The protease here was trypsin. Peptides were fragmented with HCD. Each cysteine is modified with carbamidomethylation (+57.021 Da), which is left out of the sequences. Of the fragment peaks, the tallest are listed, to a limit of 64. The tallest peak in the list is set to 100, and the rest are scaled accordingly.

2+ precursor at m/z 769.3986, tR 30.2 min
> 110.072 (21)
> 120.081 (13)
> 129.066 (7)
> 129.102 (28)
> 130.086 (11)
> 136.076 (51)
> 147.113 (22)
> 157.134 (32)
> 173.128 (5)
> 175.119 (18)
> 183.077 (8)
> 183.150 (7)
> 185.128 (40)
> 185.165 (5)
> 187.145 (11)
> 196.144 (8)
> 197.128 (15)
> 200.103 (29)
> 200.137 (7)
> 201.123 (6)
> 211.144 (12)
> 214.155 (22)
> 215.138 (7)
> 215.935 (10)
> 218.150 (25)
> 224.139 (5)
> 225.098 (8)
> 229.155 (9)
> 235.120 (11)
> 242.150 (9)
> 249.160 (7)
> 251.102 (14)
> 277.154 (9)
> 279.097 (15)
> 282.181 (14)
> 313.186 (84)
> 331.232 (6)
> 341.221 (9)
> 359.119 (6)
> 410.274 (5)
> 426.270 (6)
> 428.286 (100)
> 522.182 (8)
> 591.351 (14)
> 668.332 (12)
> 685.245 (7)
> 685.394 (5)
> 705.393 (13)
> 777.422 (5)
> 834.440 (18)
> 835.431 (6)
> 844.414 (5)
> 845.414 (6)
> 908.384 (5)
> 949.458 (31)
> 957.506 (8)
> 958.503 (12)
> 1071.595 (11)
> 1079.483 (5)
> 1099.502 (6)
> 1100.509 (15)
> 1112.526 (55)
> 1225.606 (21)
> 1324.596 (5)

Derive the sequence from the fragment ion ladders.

The precursor at m/z 769.3986, charge 2+, has a neutral mass of 1536.783 Da.

The y series goes from the C-terminus, and its starting value is water plus a proton (19.018):
y1 147.113: +128.095 = K
y2 218.150: +71.037 = A
y3 331.232: +113.082 = L/I
y4 428.286: +97.054 = P
y5 591.351: +163.065 = Y
y6 705.393: +114.042 = N
y7 834.440: +129.047 = E
y8 949.458: +115.018 = D
y9 1112.526: +163.068 = Y
y10 1225.606: +113.080 = L/I
Spacing between the final y ion and MH+: 312.18 = perhaps R + R

b series, N-terminal residue first, counted from a proton (1.007):
b2 185.128: +184.121 = a gap that could be A + L/I
b3 313.186: +128.058 = Q
b4 426.270: +113.084 = L/I

From these steps alone: [184.121]QLYDENYPLAK. L is written for L/I.

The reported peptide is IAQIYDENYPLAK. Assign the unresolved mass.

IA weighs 184.121, for the gap of 184.121.
The whole peptide comes to 1536.782 Da, against 1536.783 measured.

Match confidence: very high
Fragment assignments:
147.113 → y1 +K
218.150 → y2 +A
331.232 → y3 +L
428.286 → y4 +P
591.351 → y5 +Y
705.393 → y6 +N
834.440 → y7 +E
949.458 → y8 +D
1112.526 → y9 +Y
1225.606 → y10 +I
185.128 → b2 +IA
313.186 → b3 +Q
426.270 → b4 +I
129.102 → y1-H2O
130.086 → y1-NH3
200.137 → y2-H2O
201.123 → y2-NH3
410.274 → y4-H2O
668.332 → y11-H2O++
157.134 → a2
183.150 → int PL-CO
200.103 → int AQ
211.144 → int PL
214.155 → int QI-CO
242.150 → int QI
249.160 → int IY-CO
251.102 → int YD-CO
277.154 → int IY
279.097 → int YD
282.181 → int PLA
359.119 → int DEN
522.182 → int YDEN
136.076 → imm. Y